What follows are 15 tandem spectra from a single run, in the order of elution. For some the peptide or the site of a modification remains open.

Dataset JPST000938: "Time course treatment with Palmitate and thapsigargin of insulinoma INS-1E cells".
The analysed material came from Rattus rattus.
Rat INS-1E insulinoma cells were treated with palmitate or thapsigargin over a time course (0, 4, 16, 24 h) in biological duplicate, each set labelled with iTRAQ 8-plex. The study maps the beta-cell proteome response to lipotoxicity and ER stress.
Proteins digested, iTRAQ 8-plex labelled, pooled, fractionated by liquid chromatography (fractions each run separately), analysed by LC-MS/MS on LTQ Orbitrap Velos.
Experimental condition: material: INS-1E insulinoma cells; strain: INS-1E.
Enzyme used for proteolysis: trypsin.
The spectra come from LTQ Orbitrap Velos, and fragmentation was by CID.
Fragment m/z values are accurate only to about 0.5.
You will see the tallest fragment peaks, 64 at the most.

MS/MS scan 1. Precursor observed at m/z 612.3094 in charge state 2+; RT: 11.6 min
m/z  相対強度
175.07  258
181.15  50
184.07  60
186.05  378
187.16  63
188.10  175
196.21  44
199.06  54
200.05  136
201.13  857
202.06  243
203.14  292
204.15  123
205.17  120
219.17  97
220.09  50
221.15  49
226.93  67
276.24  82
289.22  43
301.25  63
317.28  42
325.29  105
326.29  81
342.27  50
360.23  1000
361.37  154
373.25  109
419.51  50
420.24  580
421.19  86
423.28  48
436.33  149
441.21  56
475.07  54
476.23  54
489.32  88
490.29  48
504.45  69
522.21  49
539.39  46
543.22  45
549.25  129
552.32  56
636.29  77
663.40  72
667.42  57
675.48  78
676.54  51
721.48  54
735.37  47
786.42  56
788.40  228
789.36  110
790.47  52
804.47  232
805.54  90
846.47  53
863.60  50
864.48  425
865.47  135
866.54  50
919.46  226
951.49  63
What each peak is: y1 (175.07), y3-18 (342.27), y3 (360.23), y3 M+1 (361.37), b1 (420.24), b1 M+1 (421.19), b2 (549.25), b3 (636.29), y6 (675.48), y7-18 (786.42), y7 (804.47), y7 M+1 (805.54), b5-18 (846.47), b5 (864.48), b5 M+1 (865.47)
Putative IDs:
1. (itraq8)-DESLDGQR 95%
Calculated monoisotopic mass: 1222.6096 Da
Precursor mass error: -4.4 ppm
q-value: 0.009

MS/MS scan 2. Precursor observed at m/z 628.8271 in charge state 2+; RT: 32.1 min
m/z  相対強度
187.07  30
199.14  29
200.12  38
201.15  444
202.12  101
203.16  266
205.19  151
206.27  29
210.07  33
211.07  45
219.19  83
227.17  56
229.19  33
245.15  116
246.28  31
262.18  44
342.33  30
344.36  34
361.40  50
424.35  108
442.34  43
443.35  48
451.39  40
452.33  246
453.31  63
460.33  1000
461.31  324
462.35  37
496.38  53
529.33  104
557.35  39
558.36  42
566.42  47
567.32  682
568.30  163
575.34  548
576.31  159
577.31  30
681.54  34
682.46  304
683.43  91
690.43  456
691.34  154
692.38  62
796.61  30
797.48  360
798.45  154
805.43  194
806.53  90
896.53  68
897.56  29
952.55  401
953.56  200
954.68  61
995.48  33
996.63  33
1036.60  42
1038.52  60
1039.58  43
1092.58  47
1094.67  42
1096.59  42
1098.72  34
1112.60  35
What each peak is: y2-17 (245.15), y2 (262.18), y3 (361.40), a1 (424.35), y4-18 (442.34), y4-17 (443.35), b1 (452.33), b1 M+1 (453.31), y4 (460.33), y4 M+1 (461.31), y5-18 (557.35), y5-17 (558.36), b2 (567.32), b2 M+1 (568.30), y5 (575.34), y5 M+1 (576.31), b3 (682.46), b3 M+1 (683.43), y6 (690.43), y6 M+1 (691.34), b4 (797.48), b4 M+1 (798.45), y7 (805.43), y7 M+1 (806.53), b5 (896.53), b5 M+1 (897.56), b6 (995.48)
Putative IDs:
1. (itraq8)-FDDDVVSR 99%
Calculated monoisotopic mass: 1255.6351 Da
Precursor mass error: +3.6 ppm
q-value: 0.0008

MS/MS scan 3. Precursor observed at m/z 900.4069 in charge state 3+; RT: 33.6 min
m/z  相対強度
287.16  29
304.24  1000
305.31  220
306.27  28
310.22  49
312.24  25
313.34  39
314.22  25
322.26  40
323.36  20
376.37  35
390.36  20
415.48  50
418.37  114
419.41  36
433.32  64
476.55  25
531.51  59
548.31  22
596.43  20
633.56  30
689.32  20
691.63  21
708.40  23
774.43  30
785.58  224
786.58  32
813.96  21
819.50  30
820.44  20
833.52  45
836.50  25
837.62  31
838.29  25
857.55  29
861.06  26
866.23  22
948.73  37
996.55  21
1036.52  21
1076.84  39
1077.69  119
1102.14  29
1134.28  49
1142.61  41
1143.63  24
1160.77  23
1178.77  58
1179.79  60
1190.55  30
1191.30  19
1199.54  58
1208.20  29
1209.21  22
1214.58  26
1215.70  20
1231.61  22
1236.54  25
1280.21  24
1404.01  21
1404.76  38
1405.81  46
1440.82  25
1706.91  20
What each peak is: y2 (304.24), a1 (390.36), b1 (418.37), b1 M+1 (419.41), y3 (433.32), b2 (531.51), y4 (548.31), b3 (691.63), b4 (819.50), b4 M+1 (820.44), y6 (833.52), b6 or y8 (1077.69), b16(2+) (1134.28), b7-18 (1160.77), b7 (1178.77), b9 (1404.76)
Putative IDs:
1. (itraq8)-LLC(cam)QEETPEAM(ox)EDERDEER 99%
Calculated monoisotopic mass: 2698.2005 Da
Precursor mass error: -0.6 ppm
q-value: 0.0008

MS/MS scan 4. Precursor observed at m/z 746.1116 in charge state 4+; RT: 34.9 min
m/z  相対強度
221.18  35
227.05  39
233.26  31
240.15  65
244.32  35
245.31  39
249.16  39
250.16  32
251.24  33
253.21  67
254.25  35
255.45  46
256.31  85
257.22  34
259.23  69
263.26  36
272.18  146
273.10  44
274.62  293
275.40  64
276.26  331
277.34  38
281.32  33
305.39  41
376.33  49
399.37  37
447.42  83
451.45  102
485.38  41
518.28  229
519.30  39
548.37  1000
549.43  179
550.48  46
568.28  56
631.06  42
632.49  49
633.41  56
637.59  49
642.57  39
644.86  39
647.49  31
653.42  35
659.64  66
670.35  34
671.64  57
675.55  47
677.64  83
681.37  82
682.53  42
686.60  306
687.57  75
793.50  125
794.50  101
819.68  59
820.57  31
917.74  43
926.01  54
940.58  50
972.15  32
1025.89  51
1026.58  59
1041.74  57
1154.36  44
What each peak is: b1 (376.33), b2 (447.42), y1 (451.45), b3 (518.28), b3 M+1 (519.30), y2 (548.37), y2 M+1 (549.43), y3 (677.64), b5 (686.60), b5 M+1 (687.57), y5 (819.68), y5 M+1 (820.57), b14(2+) (926.01), b8 (1041.74)
Putative IDs:
1. (itraq8)-AAAPAPEEEM(ox)DEC(cam)EQALAAEPK(itraq8) 90%
Calculated monoisotopic mass: 2980.4255 Da
Precursor mass error: -2.8 ppm
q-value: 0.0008

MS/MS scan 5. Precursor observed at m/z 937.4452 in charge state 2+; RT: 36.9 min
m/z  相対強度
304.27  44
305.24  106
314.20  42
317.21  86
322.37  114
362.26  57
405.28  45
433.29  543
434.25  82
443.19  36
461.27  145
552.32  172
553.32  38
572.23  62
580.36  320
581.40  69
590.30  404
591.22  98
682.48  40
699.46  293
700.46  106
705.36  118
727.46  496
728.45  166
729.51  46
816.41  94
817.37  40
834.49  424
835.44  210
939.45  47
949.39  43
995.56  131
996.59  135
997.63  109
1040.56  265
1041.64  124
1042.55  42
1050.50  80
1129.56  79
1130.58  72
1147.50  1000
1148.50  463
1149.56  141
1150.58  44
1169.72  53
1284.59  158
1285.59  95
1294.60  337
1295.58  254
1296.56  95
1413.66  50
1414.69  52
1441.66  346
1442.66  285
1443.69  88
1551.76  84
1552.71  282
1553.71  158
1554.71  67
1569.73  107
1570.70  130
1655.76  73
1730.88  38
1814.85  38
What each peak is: y3 (317.21), a1 (405.28), b1 (433.29), b1 M+1 (434.25), y5-18 (443.19), y5 (461.27), a2 (552.32), y6-18 (572.23), b2 (580.36), b2 M+1 (581.40), y6 (590.30), y6 M+1 (591.22), a3 (699.46), y7 (705.36), b3 (727.46), b3 M+1 (728.45), y8-18 (816.41), y8 (834.49), y8 M+1 (835.44), y9 (949.39), b6 (1040.56), b6 M+1 (1041.64), y10 (1050.50), y11-18 (1129.56), y11-18 M+1 (1130.58), y11 (1147.50), y11 M+1 (1148.50), b7 (1169.72), b8 (1284.59), b8 M+1 (1285.59), y12 (1294.60), y12 M+1 (1295.58), b9 (1413.66), b9 M+1 (1414.69), y13 (1441.66), y13 M+1 (1442.66)
Putative IDs:
1. (itraq8)-QFFPTDEDESGAAR 99%
Calculated monoisotopic mass: 1872.8797 Da
Precursor mass error: -2.0 ppm
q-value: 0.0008

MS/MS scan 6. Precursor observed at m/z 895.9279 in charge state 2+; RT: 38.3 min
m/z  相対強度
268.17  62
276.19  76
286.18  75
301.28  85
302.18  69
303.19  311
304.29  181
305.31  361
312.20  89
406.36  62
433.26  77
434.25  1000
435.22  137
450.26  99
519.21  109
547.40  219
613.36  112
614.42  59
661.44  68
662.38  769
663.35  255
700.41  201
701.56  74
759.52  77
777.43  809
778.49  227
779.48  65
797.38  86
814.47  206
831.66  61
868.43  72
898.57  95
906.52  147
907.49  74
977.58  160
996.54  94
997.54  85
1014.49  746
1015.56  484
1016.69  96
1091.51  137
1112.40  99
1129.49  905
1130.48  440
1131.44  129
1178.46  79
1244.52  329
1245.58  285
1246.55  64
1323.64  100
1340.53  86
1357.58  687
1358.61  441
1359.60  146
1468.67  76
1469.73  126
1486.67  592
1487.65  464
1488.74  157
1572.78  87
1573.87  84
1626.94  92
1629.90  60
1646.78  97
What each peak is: y2-17 (286.18), y2 (303.19), a1 (406.36), y3-17 (433.26), b1 (434.25), b1 M+1 (435.22), y3 (450.26), b2 (547.40), y4 (613.36), y4 M+1 (614.42), b3 (662.38), b3 M+1 (663.35), y5 (700.41), y5 M+1 (701.56), b4-18 (759.52), b4 (777.43), b4 M+1 (778.49), y6-17 (797.38), y6 (814.47), y7-17 (868.43), b5 (906.52), b5 M+1 (907.49), b6 (977.58), y8-18 (996.54), y8 (1014.49), y8 M+1 (1015.56), b7 (1091.51), y9-17 (1112.40), y9 (1129.49), y9 M+1 (1130.48), b8 (1178.46), y10 (1244.52), y10 M+1 (1245.58), b9-18 (1323.64), y11-17 (1340.53), y11 (1357.58), y11 M+1 (1358.61), b10 (1488.74)
Putative IDs:
1. (itraq8)-EIDDEANSYFQR 99%
Calculated monoisotopic mass: 1789.8426 Da
Precursor mass error: -0.7 ppm
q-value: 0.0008

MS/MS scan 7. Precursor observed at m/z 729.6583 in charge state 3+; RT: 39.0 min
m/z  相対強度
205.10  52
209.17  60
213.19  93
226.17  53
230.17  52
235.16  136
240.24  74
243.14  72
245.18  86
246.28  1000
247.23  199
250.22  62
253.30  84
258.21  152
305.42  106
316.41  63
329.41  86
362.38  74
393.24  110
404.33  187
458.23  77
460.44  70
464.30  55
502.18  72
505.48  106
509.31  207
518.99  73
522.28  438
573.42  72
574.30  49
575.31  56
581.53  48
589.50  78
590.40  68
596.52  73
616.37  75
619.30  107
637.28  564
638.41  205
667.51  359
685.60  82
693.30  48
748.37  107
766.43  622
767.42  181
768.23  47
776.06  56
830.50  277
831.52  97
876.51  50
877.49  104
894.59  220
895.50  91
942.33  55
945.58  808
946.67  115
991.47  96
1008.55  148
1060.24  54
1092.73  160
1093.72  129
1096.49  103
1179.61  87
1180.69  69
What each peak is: y2 (246.28), b1 (362.38), y3 (393.24), b2 (509.31), y4 (522.28), b8-18(2+) (581.53), b3 (596.52), y5-18 (619.30), y5 (637.28), y5 M+1 (638.41), b4 (667.51), y6-18 (748.37), y6 (766.43), y6 M+1 (767.42), b11(2+) (776.06), b5 (830.50), b5 M+1 (831.52), y7-18 (876.51), y7-17 (877.49), y7 (894.59), y7 M+1 (895.50), b6 (945.58), b6 M+1 (946.67), y8-17 (991.47), y8 (1008.55), b7 (1092.73), b7 M+1 (1093.72), b8 (1179.61), b8 M+1 (1180.69)
Putative IDs:
1. (itraq8)-GFSAYDFSNQEDEM(ox)AR 99%
Calculated monoisotopic mass: 2185.9529 Da
Precursor mass error: +0.1 ppm
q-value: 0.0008

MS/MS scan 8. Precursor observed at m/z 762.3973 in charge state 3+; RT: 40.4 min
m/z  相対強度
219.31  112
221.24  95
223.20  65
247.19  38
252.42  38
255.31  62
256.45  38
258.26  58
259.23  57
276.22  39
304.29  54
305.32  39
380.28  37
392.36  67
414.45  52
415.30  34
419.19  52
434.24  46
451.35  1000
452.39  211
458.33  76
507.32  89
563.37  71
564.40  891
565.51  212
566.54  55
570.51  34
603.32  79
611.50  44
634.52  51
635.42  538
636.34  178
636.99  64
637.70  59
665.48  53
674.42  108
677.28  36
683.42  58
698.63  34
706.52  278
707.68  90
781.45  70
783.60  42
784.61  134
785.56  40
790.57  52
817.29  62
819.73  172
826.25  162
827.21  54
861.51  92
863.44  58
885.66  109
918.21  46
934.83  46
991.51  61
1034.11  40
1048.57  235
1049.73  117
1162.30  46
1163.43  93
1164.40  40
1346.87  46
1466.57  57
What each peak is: b1 (392.36), y1 (451.35), y1 M+1 (452.39), b2 (507.32), y2 or b3 (564.40), b4-18 (603.32), y3 (635.42), y3 M+1 (636.34), y4 (706.52), y4 M+1 (707.68), b12-18(2+) (781.45), b5 (784.61), b5 M+1 (785.56), b12(2+) (790.57), y5 (819.73), b13(2+) (826.25), y13(2+) or b14(2+) (861.51), b6 (885.66), b15(2+) (918.21), y6 (934.83), b7 (1048.57), b7 M+1 (1049.73), b8 (1163.43), b8 M+1 (1164.40), b11 (1466.57)
Putative IDs:
1. (itraq8)-SDGGYTYDTSDLAAIK(itraq8) 99%
Calculated monoisotopic mass: 2284.1684 Da
Precursor mass error: +0.7 ppm
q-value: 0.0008

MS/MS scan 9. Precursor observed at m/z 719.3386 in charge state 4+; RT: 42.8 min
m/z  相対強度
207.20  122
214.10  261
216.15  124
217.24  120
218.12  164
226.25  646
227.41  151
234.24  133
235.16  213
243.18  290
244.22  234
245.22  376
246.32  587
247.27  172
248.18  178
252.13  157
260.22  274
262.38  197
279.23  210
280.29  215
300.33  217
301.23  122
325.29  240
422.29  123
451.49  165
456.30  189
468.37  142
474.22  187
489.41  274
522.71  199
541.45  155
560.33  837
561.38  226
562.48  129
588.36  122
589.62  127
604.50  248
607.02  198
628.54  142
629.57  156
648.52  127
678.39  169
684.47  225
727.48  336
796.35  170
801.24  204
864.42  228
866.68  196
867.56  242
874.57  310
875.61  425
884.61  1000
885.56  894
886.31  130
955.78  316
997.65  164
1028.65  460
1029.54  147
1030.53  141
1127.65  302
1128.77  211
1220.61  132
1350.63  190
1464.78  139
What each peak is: y4(2+) (245.22), b1 (468.37), y4 (489.41), y5 (560.33), y5 M+1 (561.38), b2 (628.54), b3 (727.48), y8-17 (867.56), y16(2+) (874.57), y8 (884.61), y9 (955.78), b6 (1028.65), b6 M+1 (1029.54), b7 (1127.65), b7 M+1 (1128.77), b22(2+) (1350.63)
Putative IDs:
1. (itraq8)-YC(cam)VGDEVSM(ox)ADVC(cam)LAPQVANAER 90%
Calculated monoisotopic mass: 2873.3301 Da
Precursor mass error: -1.7 ppm
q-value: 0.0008

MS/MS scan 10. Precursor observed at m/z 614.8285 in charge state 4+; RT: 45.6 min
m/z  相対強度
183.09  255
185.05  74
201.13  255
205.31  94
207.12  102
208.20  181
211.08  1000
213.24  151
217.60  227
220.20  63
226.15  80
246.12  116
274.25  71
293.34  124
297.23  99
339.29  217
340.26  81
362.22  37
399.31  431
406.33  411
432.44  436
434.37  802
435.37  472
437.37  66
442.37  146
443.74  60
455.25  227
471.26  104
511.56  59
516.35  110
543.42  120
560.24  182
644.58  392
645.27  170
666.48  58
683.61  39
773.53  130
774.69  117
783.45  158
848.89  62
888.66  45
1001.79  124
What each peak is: y2 (246.12), a1 (406.33), y4 (432.44), b1 (434.37), y5-17 (543.42), y5 (560.24), b3 (644.58), b4 (773.53), b5 (888.66), b6 (1001.79)
Putative IDs:
1. (itraq8)-EPIEDLSPDRVLDLQADAR 90%
Calculated monoisotopic mass: 2455.2861 Da
Precursor mass error: -0.5 ppm
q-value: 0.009

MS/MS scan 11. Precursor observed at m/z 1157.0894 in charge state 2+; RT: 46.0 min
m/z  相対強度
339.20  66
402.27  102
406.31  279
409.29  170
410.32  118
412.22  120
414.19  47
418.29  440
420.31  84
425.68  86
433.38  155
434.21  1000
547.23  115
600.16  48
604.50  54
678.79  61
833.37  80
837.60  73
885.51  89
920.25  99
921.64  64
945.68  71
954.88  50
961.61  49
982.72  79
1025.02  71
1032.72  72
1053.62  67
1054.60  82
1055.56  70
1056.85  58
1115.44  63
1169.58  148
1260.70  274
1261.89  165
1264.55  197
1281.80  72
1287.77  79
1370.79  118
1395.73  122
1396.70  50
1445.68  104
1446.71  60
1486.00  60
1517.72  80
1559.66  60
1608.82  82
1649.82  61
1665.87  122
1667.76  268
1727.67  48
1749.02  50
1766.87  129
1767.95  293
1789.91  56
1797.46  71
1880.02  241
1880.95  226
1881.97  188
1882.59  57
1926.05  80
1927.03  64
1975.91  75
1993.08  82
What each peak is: a1 (406.31), b1 (434.21), b2 (547.23), y14(2+) (833.37), b6 (982.72), y8 (1032.72), b7 (1053.62), y10 (1260.70), y10 M+1 (1261.89), b9-17 (1264.55), b9 (1281.80), y12 (1445.68), y12 M+1 (1446.71), y13 (1608.82), b12-18 (1649.82), y14 (1665.87), b12 (1667.76), y15-18 (1749.02), y15 (1766.87), a13 (1767.95), y16 (1880.02), y16 M+1 (1880.95)
Putative IDs:
1. (itraq8)-ELTGYNADLIC(cam)LQEVDR 99%
Calculated monoisotopic mass: 2312.1625 Da
Precursor mass error: +0.7 ppm
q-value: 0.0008

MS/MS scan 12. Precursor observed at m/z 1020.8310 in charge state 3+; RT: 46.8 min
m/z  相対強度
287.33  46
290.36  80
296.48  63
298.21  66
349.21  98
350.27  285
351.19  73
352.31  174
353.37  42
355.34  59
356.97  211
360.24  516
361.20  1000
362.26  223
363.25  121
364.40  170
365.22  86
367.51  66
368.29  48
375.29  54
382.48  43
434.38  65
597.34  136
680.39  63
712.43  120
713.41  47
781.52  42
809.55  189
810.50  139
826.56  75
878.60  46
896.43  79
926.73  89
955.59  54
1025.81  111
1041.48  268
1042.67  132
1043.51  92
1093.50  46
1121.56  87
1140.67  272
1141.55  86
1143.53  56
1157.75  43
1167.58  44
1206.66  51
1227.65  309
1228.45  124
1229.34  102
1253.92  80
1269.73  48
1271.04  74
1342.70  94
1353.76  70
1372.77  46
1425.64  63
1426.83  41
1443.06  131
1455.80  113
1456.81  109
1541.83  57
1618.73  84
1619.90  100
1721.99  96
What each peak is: y2 (290.36), y6(2+) (356.97), y3 (361.20), y3 M+1 (362.26), b1 (434.38), y5 (597.34), b3 (680.39), y6 (712.43), y6 M+1 (713.41), a4 (781.52), b4 (809.55), b5-18 (878.60), y8 (926.73), y9 (1041.48), y9 M+1 (1042.67), y10 (1140.67), y10 M+1 (1141.55), b7 (1157.75), y11 (1227.65), b9-18 (1353.76), y13 (1455.80), y13 M+1 (1456.81), y14 (1618.73), y14 M+1 (1619.90)
Putative IDs:
1. (itraq8)-EVFESM(ox)NLTAYDLSVDTLDVHADR 99%
Calculated monoisotopic mass: 3059.4701 Da
Precursor mass error: +0.4 ppm
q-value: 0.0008

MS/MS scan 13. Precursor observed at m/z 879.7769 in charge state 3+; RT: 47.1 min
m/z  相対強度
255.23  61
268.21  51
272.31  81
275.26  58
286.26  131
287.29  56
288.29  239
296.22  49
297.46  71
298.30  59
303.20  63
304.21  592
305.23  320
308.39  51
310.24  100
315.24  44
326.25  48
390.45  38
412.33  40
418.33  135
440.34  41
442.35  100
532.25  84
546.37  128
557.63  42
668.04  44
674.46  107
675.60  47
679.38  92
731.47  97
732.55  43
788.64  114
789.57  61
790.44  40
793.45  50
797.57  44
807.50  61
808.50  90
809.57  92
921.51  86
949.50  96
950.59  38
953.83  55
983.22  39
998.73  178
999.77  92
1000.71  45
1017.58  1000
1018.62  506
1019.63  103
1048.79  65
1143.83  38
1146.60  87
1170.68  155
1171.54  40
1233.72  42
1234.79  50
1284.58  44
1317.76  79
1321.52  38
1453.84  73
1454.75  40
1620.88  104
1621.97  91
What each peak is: y2-18 (286.26), y2 (304.21), a1 (390.45), b1 (418.33), y4 (532.25), b2 (546.37), b4 (674.46), b4 M+1 (675.60), y5 (679.38), b5 (731.47), b5 M+1 (732.55), b6 (788.64), b6 M+1 (789.57), y6 (807.50), b8 (998.73), b8 M+1 (999.77), y8 (1017.58), y8 M+1 (1018.62), y9 (1146.60), b10 (1170.68), b10 M+1 (1171.54), y10 (1233.72), b11 (1317.76), b14 (1620.88), b14 M+1 (1621.97)
Putative IDs:
1. (itraq8)-LQGAGGPLGDFSSEPLQM(ox)DLER 99%
Calculated monoisotopic mass: 2636.3059 Da
Precursor mass error: +1.1 ppm
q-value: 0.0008

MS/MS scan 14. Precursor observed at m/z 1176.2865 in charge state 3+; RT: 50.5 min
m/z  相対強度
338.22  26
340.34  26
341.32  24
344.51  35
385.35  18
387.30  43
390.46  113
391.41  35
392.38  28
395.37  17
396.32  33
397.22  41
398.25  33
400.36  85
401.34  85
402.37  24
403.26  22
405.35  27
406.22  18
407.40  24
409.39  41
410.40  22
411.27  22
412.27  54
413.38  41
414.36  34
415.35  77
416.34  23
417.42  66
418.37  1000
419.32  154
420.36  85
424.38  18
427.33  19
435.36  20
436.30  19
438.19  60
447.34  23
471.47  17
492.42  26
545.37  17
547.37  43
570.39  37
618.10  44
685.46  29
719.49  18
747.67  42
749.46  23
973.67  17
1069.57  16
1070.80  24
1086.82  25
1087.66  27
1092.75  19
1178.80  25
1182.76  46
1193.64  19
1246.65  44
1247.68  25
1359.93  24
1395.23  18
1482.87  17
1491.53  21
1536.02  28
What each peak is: a1 (390.46), b1 (418.37), b1 M+1 (419.32), y4-17 (447.34), b2 (547.37), y7 (749.46), y11 (1246.65), y11 M+1 (1247.68)
Putative IDs:
1. (itraq8)-LEAEPELPLVQPVFVTVDPERDDVAAM(ox)AR 65%
2. (itraq8)-SATDSAARILM(ox)WTELFRGLGMTLSYLFR 10%

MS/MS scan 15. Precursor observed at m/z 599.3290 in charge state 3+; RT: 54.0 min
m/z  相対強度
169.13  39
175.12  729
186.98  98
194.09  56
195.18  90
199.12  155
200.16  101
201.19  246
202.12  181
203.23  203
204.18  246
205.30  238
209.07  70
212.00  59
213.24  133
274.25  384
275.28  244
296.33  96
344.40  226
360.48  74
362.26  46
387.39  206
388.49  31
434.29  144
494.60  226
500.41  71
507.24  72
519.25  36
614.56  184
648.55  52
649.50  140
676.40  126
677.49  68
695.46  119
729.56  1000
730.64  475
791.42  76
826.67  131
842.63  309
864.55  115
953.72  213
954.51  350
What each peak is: y1 (175.12), y3(2+) (194.09), y2 (274.25), y3 (387.39), y3 M+1 (388.49), b1 (434.29), y4 (500.41), y5 (614.56), a3 (648.55), b3 (676.40), b3 M+1 (677.49), y6 (729.56), y6 M+1 (730.64), b4 (791.42), y7 (842.63), b5 (954.51)
Putative IDs:
1. (itraq8)-ELEDYIDNLLVR 99%
Calculated monoisotopic mass: 1794.9670 Da
Precursor mass error: -1.0 ppm
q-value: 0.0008